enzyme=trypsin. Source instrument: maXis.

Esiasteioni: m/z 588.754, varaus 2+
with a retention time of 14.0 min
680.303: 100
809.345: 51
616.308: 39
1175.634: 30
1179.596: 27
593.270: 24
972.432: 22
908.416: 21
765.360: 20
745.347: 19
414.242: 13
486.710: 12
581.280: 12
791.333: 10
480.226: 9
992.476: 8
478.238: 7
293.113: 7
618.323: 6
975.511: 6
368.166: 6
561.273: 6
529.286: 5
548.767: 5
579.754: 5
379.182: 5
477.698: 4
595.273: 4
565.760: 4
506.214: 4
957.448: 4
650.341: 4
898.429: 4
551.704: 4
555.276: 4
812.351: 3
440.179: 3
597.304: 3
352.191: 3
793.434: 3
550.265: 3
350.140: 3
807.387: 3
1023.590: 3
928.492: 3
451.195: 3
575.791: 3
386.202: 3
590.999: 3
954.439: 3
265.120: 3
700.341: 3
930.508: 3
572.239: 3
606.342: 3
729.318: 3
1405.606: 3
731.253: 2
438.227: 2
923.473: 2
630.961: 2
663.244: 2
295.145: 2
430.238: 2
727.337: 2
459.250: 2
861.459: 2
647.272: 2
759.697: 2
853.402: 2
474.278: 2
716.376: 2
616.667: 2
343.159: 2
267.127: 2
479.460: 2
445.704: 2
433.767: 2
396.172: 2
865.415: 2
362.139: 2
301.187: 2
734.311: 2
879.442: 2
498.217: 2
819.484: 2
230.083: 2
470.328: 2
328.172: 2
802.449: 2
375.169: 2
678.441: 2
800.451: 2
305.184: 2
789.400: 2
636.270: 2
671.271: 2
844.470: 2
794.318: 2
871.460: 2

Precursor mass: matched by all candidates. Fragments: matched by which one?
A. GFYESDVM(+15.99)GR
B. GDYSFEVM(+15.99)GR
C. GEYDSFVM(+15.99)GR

Candidate A: GFYESDVM(+15.99)GR. Ion matches (b and y): 7 for A, 2 for B and 3 for C.

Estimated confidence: near certain
Identified fragments: {"y3": 379.182, "y4": 478.238, "y5": 593.270, "y6": 680.303, "y7": 809.345, "y8++": 486.710, "b3": 368.166, "y6-CH4SO": 616.308, "y7-CH4SO": 745.347, "y7-H2O": 791.333, "y7-H2O++": 396.172, "y8-CH4SO": 908.416, "y8-H2O++": 477.698, "precursor-H2O++": 579.754, "DVM(+15.99) internal": 362.139, "FYE internal": 440.179}